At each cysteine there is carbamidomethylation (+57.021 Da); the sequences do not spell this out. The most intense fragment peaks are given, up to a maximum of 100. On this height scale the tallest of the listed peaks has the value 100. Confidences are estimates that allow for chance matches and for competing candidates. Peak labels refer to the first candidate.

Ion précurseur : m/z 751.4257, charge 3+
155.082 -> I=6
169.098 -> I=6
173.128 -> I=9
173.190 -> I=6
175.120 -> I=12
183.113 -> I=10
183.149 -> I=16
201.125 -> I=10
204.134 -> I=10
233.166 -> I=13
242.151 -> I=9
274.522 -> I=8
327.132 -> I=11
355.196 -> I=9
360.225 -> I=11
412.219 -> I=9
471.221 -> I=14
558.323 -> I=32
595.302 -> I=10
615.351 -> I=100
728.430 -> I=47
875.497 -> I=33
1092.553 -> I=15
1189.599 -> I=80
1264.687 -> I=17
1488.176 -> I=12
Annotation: 204.134 -> y2 +GK, 360.225 -> y4 +GV, 558.323 -> y6 +PT, 615.351 -> y7 +G, 728.430 -> y8 +L, 875.497 -> y9 +F, 242.151 -> b3 +AGL, 471.221 -> b5 +ND, 1264.687 -> b13, 155.082 -> internal GP, 173.128 -> internal SL-CO, 183.113 -> internal SL-H2O, 201.125 -> internal SL, 327.132 -> internal NDP, 355.196 -> internal PTGV, 412.219 -> internal PTGVG
Peptide matches:
#1 AGLNDPSKPIASLIFLGPTGVGK: high, 90%
Mods: none; Mass error: -1.0 ppm; Bond coverage: 9 of 22; Observed mass: 2251.255 Da

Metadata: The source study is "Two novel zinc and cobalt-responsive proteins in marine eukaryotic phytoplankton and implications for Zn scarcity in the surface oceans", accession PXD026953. Recorded for this sample: organism: Thalassiosira pseudonana; strain: CCMP1335; material: whole cells; treatment: cobalt added (no zinc); time: log phase; medium: EDTA-buffered trace metal seawater medium. Proteolysis: trypsin. Which instrument? Q Exactive.